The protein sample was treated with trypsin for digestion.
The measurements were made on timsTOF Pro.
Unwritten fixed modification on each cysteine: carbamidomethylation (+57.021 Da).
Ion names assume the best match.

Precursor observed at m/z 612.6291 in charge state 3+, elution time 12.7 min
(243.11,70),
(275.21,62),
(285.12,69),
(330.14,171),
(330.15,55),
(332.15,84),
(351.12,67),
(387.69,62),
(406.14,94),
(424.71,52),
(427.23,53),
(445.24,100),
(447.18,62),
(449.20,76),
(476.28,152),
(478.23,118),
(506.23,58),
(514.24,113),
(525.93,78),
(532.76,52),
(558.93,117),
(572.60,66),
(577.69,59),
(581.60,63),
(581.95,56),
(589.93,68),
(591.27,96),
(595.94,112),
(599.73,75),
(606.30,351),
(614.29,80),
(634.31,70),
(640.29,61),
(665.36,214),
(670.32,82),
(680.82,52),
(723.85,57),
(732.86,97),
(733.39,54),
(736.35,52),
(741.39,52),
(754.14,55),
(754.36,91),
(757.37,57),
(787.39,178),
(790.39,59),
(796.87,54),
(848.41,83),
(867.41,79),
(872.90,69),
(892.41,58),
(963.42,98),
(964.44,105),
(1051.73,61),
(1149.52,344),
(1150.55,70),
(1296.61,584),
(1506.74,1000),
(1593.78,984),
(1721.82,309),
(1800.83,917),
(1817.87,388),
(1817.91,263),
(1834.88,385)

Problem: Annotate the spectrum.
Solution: 275.21 y2 +KK | 476.28 y4 +NS | 733.39 y6 +EQ | 848.41 y7 +D | 424.71 y7++ | 963.42 y8 +D | 1149.52 y10 +SV | 1296.61 y11 +F | 1506.74 y13 +PI | 1593.78 y14 +S | 1721.82 y15 +Q | 243.11 b2 +NQ | 330.14 b3 +S | 640.29 y11-NH3++ | 670.32 b6-NH3 | 757.37 b7-NH3 | 445.24 internal-SPIF | 449.20 internal-FSVD

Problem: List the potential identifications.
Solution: NQSPIFSVDDEQNSKK - very high, 99%

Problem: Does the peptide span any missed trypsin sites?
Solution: 1 altogether: after K15.